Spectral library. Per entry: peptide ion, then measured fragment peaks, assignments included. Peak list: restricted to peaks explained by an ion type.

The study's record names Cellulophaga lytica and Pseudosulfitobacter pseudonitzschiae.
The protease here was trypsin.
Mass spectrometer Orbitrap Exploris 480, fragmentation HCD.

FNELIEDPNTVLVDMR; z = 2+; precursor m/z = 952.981
120.081 , 0.174 "F immonium"
262.118 , 0.292 "b2+"
306.160 , 0.250 "y2+"
327.130 , 0.238 "int. DPN"
391.161 , 0.515 "b3+"
487.218 , 0.131 "b4-NH3+"
504.245 , 0.302 "b4+"
943.977 , 0.171 "precursor-H2O++"
944.463 , 0.271 "precursor-NH3++"
1044.551 , 1.000 "y9+"
1159.578 , 0.325 "y10+"
1288.625 , 0.618 "y11+"
1401.706 , 0.400 "y12+"
Estimated confidence: 0.99

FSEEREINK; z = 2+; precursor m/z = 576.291
120.081 , 1.000 "F immonium"
129.102 , 0.655 "y1-H2O+"
130.087 , 0.187 "y1-NH3+"
147.113 , 0.422 "y1+"
207.112 , 0.287 "a2+"
217.099 , 0.073 "b2-H2O+"
235.109 , 0.164 "b2+"
244.131 , 0.136 "y2-NH3+"
261.156 , 0.258 "y2+"
502.753 , 0.408 "y8++"
567.278 , 0.298 "precursor-H2O++"
567.772 , 0.393 "precursor-NH3++"
642.353 , 0.056 "y5-NH3+"
659.381 , 0.076 "y5+"
750.348 , 0.098 "a6+"
778.338 , 0.274 "b6+"
788.427 , 0.159 "y6+"
863.427 , 0.240 "a7+"
891.423 , 0.430 "b7+"
900.449 , 0.116 "y7-NH3+"
917.473 , 0.295 "y7+"
987.471 , 0.224 "b8-H2O+"
1004.505 , 0.360 "y8+"
1005.471 , 0.516 "b8+"
Estimated confidence: 0.99

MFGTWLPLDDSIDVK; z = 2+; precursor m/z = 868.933
104.053 , 0.049 "M immonium"
120.081 , 0.103 "F immonium"
129.102 , 0.151 "y1-H2O+"
147.113 , 0.073 "y1+"
159.092 , 0.070 "W immonium"
246.183 , 0.046 "y2+"
251.121 , 0.251 "a2+"
279.117 , 0.111 "b2+"
288.135 , 0.062 "int. TW"
327.143 , 0.059 "int. GTW-H2O"
336.136 , 0.084 "b3+"
345.155 , 0.072 "int. GTW"
419.176 , 0.072 "b4-H2O+"
437.194 , 0.068 "b4+"
441.201 , 0.064 "int. PLDD"
561.332 , 0.073 "y5+"
605.251 , 0.086 "b5-H2O+"
676.350 , 0.060 "y6+"
718.339 , 0.083 "b6-H2O+"
791.375 , 0.053 "y7+"
904.470 , 0.043 "y8+"
1001.515 , 1.000 "y9+"
1114.600 , 0.258 "y10+"
1300.674 , 0.116 "y11+"
1458.772 , 0.047 "y13+"
1459.763 , 0.053 "y13+ isotope"
Estimated confidence: 0.99